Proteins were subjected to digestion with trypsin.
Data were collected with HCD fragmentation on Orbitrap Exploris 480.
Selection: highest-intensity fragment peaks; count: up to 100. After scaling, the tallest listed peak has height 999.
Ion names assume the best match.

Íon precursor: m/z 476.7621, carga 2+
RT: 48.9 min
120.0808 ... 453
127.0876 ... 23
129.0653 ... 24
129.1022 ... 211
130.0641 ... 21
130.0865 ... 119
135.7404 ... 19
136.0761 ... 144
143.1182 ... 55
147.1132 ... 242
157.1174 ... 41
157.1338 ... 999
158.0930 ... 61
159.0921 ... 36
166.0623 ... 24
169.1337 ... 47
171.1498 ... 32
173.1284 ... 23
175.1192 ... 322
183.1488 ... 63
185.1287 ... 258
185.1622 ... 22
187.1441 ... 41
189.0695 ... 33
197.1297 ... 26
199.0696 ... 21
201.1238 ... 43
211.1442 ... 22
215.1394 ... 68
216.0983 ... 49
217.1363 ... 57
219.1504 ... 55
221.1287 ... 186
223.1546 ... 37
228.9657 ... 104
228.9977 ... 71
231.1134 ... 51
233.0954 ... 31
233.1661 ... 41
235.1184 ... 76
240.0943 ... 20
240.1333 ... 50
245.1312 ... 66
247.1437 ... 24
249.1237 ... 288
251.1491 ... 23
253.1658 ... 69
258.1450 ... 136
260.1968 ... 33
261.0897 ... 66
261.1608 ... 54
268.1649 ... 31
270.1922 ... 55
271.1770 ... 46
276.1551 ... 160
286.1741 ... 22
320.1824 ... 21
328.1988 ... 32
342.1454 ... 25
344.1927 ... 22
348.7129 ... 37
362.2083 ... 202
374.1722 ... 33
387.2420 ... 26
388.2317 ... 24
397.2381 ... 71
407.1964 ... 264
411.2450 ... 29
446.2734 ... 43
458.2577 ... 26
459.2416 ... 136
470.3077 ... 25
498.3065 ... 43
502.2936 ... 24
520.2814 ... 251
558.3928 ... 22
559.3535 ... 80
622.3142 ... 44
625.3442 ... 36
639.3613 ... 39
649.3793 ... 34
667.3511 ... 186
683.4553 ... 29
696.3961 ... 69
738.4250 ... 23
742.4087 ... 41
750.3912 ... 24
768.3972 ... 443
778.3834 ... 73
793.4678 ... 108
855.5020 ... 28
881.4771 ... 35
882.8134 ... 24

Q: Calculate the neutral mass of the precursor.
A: It is 951.510 Da, since (m/z − 1.00728) × 2 gives that value.

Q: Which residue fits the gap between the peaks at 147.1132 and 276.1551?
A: The gap is 129.0419, which matches glutamate (E), residue mass 129.0426.

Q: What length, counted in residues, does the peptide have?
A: 8 residues in total.

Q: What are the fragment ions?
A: [(147.1132, "y1"), (276.1551, "y2"), (407.1964, "y3"), (520.2814, "y4"), (667.3511, "y5"), (768.3972, "y6"), (881.4771, "y7"), (185.1287, "b2"), (286.1741, "b3"), (129.1022, "y1-H2O"), (130.0865, "y1-NH3"), (258.1450, "y2-H2O"), (750.3912, "y6-H2O"), (268.1649, "b3-H2O"), (157.1338, "a2"), (187.1441, "int LT-CO"), (197.1297, "int LT-H2O"), (215.1394, "int LT"), (217.1363, "int LM-CO"), (221.1287, "int TF-CO"), (231.1134, "int TF-H2O"), (233.0954, "int ME-CO"), (233.1661, "int FL-CO"), (245.1312, "int LM"), (249.1237, "int TF"), (261.0897, "int ME"), (261.1608, "int FL"), (362.2083, "int LTF"), (374.1722, "int LME"), (120.0808, "imm F")]

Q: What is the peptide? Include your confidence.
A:
- ALTFLMEK (99%)

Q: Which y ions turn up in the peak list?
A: y1, y2, y3, y4, y5, y6 and y7.

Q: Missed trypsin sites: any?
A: Count: 0.

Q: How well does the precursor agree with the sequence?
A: m/z (calc) = 476.7622; error = -0.3 ppm.

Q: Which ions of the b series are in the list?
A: b2 and b3.